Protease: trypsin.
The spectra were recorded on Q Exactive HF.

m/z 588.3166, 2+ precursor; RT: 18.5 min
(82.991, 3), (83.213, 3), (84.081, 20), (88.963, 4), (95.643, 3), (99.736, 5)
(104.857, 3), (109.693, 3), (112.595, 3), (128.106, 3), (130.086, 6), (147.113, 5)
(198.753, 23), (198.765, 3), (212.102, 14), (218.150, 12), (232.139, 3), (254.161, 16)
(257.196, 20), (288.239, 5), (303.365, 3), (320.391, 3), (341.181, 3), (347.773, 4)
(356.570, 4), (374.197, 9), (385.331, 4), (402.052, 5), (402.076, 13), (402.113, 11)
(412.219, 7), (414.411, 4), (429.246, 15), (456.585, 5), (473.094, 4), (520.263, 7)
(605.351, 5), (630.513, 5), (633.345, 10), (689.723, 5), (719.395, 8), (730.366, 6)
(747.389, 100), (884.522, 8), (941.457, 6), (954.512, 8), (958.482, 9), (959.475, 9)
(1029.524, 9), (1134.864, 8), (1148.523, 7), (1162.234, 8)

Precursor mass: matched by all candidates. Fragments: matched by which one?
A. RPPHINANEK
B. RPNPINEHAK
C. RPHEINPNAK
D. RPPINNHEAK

RPHEINPNAK, listed as C. b and y ions that find a matching peak: 3 for A, 5 for B, 10 for C and 5 for D.

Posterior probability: 99%
Ion assignments:
y1 147.113
y2 218.150
y4 429.246
b2 254.161
b4 520.263
b5 633.345
b6 747.389
b6++ 374.197
b8 958.482
b9 1029.524
y1-NH3 130.086
y4-NH3 412.219
b6-NH3 730.366
b8-NH3 941.457
a5 605.351
a6 719.395
internal-NP 212.102
imm(K-NH3) 84.081